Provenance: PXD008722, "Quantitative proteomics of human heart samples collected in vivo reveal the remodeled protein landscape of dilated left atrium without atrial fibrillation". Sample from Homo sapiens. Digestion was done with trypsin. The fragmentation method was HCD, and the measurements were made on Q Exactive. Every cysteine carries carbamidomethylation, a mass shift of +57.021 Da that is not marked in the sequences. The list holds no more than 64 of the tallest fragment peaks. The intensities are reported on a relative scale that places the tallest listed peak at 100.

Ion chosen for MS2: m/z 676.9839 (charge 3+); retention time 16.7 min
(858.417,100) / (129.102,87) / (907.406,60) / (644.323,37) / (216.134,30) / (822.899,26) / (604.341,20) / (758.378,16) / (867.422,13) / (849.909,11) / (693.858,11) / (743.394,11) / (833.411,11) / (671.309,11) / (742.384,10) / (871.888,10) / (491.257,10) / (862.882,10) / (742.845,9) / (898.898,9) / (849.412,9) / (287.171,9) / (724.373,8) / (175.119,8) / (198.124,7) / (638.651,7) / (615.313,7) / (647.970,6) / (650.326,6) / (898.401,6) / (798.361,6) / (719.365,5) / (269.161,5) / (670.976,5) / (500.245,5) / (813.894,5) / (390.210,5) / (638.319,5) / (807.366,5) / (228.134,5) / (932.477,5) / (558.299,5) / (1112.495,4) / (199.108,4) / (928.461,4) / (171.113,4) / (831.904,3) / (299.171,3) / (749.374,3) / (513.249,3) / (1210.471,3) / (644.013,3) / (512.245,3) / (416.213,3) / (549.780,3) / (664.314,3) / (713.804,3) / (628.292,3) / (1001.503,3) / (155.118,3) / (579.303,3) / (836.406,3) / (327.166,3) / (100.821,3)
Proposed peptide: SKAEETQRS(ph)VNDLTSQR 0.98
Modified residues: phosphorylation on S9
Elemental formula: C77H134N27O35P
Theoretical neutral mass: 2027.9273 Da
Error: +1.3 ppm
Backbone bonds with an ion: 13 of 16
Protein: Myosin-7 (MYH7, P12883)
Position in protein: 1261-1277
Taxon: Homo sapiens
Precursor neutral mass: 2027.930 Da
Order taken from the database: T6-Q7, R8-S9, S15-Q16
Ion assignments: y1 175.119, y3 390.210, y4 491.257, y5 604.341, y6 719.365, y7 833.411, y8 932.477, y10++ 628.292, y12++ 742.845, y13++ 807.366, y14++ 871.888, y15++ 907.406, y16+++ 647.970, b2 216.134, b3 287.171, b4 416.213, y9-H3PO4 1001.503, y10-H3PO4++ 579.303, y12-H3PO4++ 693.858, y13-H3PO4++ 758.378, y13-H2O++ 798.361, y14-H3PO4++ 822.899, y14-H2O++ 862.882, y15-H3PO4++ 858.417, y15-H2O++ 898.401, y15-NH3++ 898.898, b2-H2O 198.124, b2-NH3 199.108, b3-H2O 269.161, b9-H3PO4++ 500.245, b10-H3PO4++ 549.780, b12-H3PO4++ 664.314, precursor-H3PO4+++ 644.323, precursor-H2O+++ 670.976, precursor-NH3+++ 671.309